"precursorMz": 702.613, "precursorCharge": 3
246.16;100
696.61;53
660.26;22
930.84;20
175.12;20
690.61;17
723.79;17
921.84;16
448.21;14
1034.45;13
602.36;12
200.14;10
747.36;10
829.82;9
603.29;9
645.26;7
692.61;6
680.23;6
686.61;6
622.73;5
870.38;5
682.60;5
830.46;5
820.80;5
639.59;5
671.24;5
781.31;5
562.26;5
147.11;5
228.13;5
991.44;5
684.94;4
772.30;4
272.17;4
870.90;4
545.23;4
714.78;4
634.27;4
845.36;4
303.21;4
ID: GDRSEDFGVNEDLADSDAR plus a calcium ion in place of two protons (+37.947 Da), site not determined, probability 90%
Protein: Annexin A1 (ANXA1, P04083); Position in protein: 186-204; Protein's organism: Homo sapiens; Neutral mass: 2104.817 Da
Ions assigned:
175.12 y1 +R
246.16 y2 +A
448.21 y4 +SD
634.27 y6 +AD
747.36 y7 +L
723.79 y13^2+
781.31 y14^2+ +D
645.26 y17^3+ +RSE
545.23 b5
660.26 b6 +D
622.73 b11^2+
772.30 b14^2+ +DLA
829.82 b15^2+ +D
930.84 b17^2+ +SD
845.36 y8-NH3
714.78 y13-H2O^2+
820.80 b15-H2O^2+
921.84 b17-H2O^2+
696.61 precursor-H2O^3+

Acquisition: Species in the dataset: Homo sapiens and Mus musculus. The protease here was trypsin. The mass spectrometer was Q Exactive.